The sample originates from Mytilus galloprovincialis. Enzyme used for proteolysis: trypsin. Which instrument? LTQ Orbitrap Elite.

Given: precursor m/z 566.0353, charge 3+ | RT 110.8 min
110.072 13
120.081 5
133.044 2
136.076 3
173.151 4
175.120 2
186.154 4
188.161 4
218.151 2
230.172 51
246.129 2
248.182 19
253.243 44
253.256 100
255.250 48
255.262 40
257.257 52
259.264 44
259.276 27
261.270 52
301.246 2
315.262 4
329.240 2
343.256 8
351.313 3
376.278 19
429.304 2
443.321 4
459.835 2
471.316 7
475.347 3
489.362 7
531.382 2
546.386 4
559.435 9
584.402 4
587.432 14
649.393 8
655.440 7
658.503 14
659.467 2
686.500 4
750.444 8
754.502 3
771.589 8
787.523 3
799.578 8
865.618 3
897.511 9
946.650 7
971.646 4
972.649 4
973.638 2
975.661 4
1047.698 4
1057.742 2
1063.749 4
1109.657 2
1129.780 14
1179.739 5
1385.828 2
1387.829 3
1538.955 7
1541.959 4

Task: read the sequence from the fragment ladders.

Precursor neutral mass is 1695.084 Da (m/z 566.0353, charge state 3+).

y ladder, starting at 19.018 for water plus a proton, read from the C-terminus:
y1 376.278: +357.260 = K(+229.16)
y2 489.362: +113.084 = L/I
y3 649.393: +160.031 = C(+57.02)
y4 750.444: +101.051 = T
y5 897.511: +147.067 = F
y7 1109.657: +212.146 = a gap consistent with L/I + V
Subtract the last y ion from the whole peptide (MH+): 586.43 = K(+229.16) with the terminal +229.16

b ladder (N-terminus first), start = proton (1.007):
b1 587.432: +586.425 = K(+229.16) with the terminal +229.16
b2 686.500: +99.068 = V
b3 799.578: +113.078 = L/I
b4 946.650: +147.072 = F
b5 1047.698: +101.048 = T
(MH+ - H2O) less the final b ion: 630.38 = a gap that this step does not resolve

Peptide: (+229.16)-K(+229.16)VIFTC(+57.02)IK(+229.16) | calculated mass: 1695.073 Da. Caveat: nothing in these steps tells L from I.

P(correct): 0.99
What each peak is: 120.081 is imm F; 133.044 is imm C(cam); 230.172 is cleaved tag; 376.278 is y1; 489.362 is y2; 559.435 is a1; 587.432 is b1; 649.393 is y3; 658.503 is a2; 686.500 is b2; 750.444 is y4; 771.589 is a3; 799.578 is b3; 897.511 is y5; 946.650 is b4; 1047.698 is b5; 1109.657 is y7